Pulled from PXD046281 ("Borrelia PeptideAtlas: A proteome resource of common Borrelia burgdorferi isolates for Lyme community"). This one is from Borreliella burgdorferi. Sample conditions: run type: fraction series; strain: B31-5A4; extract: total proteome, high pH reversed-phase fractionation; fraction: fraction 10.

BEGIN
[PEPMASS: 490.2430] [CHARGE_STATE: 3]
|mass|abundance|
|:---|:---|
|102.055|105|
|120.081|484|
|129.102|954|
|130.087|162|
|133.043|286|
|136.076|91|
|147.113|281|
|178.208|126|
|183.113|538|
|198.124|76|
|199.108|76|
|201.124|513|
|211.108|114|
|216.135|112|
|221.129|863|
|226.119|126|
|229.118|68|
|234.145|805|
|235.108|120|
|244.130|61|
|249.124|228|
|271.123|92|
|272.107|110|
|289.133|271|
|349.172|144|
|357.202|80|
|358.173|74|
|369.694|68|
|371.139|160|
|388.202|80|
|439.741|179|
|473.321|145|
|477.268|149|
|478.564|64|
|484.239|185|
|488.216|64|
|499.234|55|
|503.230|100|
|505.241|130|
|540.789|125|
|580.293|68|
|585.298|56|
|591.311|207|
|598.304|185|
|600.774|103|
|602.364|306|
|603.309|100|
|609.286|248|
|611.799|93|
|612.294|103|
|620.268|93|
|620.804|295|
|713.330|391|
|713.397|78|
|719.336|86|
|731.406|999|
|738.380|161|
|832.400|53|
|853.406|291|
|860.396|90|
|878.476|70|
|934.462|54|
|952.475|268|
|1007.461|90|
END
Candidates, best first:
* EVC[+57.0215]KVDFNKDSK [confident, 99%]
Modifications: carbamidomethylation on C3
Theoretical neutral mass: 1467.7028 Da
Precursor mass error: +3.0 ppm
Matched intensity: 61%
Bonds covered: 10 of 11
Stretches of unproven order: E1-V2
Annotated peaks: 129.102 = y1-H2O+ | 234.145 = y2+ | 201.124 = a2+ | 120.081 = imm. F | 713.330 = b6-H2O+ | 620.804 = y10++ | 853.406 = y7+ | 133.043 = imm. C(cam) | 147.113 = y1+ | 289.133 = internal C[+57.0215]K | 952.475 = y8+ | 609.286 = b10-H2O++ | 591.311 = y5+ | 484.239 = precursor-H2O+++ | 598.304 = b5-H2O+ | 130.087 = y1-NH3+ | 738.380 = y6+ | 371.139 = b3-H2O+ | 477.268 = y4+ | 349.172 = y3+ | 505.241 = internal DFNK | 540.789 = y9++ | 211.108 = b2-H2O+ | 216.135 = y2-H2O+ | 102.055 = a1+ | 612.294 = y10-NH3++ | 503.230 = internal C[+57.0215]KVD | 611.799 = y10-H2O++ | 860.396 = b7-H2O+ | 388.202 = internal VC[+57.0215]K | 358.173 = internal NKD | 369.694 = y6++ | 229.118 = b2+ | 488.216 = b8-NH3++ | 244.130 = internal KD | 499.234 = b4-H2O+ | 934.462 = y8-H2O+